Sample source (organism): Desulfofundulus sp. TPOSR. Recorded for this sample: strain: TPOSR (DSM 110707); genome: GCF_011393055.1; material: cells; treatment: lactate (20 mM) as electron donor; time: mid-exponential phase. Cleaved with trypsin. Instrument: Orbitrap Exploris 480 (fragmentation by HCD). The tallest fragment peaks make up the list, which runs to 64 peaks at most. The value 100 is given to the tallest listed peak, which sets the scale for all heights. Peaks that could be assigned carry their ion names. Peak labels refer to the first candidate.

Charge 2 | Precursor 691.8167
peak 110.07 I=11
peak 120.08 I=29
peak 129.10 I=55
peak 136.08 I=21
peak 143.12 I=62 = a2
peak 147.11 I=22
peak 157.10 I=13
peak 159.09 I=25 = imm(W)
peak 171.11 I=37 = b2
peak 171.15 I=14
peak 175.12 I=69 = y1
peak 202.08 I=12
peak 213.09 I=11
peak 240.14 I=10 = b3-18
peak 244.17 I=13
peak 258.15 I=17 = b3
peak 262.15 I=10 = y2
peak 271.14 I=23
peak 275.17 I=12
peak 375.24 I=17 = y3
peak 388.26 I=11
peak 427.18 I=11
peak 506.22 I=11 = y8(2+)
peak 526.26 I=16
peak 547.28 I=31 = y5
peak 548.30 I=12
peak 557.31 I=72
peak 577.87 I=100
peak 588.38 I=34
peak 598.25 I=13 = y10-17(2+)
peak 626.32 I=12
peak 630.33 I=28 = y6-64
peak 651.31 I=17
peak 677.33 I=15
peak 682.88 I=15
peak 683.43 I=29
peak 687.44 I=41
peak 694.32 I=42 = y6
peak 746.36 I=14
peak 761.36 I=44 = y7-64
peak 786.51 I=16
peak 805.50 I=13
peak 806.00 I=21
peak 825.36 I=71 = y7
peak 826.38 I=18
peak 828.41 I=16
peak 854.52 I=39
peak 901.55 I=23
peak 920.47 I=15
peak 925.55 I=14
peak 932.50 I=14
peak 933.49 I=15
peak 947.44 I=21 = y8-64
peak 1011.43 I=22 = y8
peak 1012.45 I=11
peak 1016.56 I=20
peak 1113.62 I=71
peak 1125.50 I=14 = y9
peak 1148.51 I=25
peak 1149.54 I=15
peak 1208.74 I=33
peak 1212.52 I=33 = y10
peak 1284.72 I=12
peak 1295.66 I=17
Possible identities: {"AVSNWMM(ox)GDLSR": "98%"}
Modified residues: oxidation on M7 | Formula: C57H91N17O19S2 | Calculated mass: 1381.6119 Da | Intensity explained: 36% | Cleavages seen: 9 of 11 | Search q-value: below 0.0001 | Neutral mass: 1381.619 Da | Order not fixed by the main ion series: A1-V2, G8-D9